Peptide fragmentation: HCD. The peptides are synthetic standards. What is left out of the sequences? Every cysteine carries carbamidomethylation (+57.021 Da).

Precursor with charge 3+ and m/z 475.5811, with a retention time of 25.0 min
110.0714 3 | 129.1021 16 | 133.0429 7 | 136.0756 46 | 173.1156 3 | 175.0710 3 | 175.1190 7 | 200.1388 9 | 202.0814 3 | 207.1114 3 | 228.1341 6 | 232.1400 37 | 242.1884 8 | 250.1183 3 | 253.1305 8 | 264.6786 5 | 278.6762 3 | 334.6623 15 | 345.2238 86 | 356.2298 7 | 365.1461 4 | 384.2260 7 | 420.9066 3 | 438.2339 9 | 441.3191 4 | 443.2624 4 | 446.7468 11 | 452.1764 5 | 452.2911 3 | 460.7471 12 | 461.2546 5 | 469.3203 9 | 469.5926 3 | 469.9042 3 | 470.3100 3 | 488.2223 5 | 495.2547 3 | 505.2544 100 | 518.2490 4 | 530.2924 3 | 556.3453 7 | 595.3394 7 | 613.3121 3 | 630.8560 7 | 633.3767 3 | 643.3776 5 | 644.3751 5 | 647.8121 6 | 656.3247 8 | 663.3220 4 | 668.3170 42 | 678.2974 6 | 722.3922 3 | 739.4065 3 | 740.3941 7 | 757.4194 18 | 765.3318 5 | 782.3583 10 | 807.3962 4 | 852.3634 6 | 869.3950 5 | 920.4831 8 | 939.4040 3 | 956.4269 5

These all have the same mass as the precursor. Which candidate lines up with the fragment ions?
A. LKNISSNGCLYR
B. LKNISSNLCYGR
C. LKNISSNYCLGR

Select C (LKNISSNYCLGR).

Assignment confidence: 99%
Labelled peaks: C(cam) immonium at 133.0429, Y immonium at 136.0756, y3 2+ at 173.1156, internal SS at 175.0710, y1 at 175.1190, internal NI-CO at 200.1388, internal SN at 202.0814, internal NI at 228.1341, y2 at 232.1400, b2 at 242.1884, y4 2+ at 253.1305, b5 2+ at 278.6762, y5 2+ at 334.6623, y3 at 345.2238, b3 at 356.2298, internal SNY at 365.1461, internal KNIS at 443.2624, internal SSNY at 452.1764, b4-NH3 at 452.2911, b8 2+ at 460.7471, prec-NH3 3+ at 469.9042, y4 at 505.2544, b5 at 556.3453, b6 at 643.3776, y11-NH3 2+ at 647.8121, y11 2+ at 656.3247, y5 at 668.3170, b7-H2O at 739.4065, b7-NH3 at 740.3941, b7 at 757.4194, y6-NH3 at 765.3318, y6 at 782.3583, y7-NH3 at 852.3634, y7 at 869.3950, b8 at 920.4831, y8-NH3 at 939.4040, y8 at 956.4269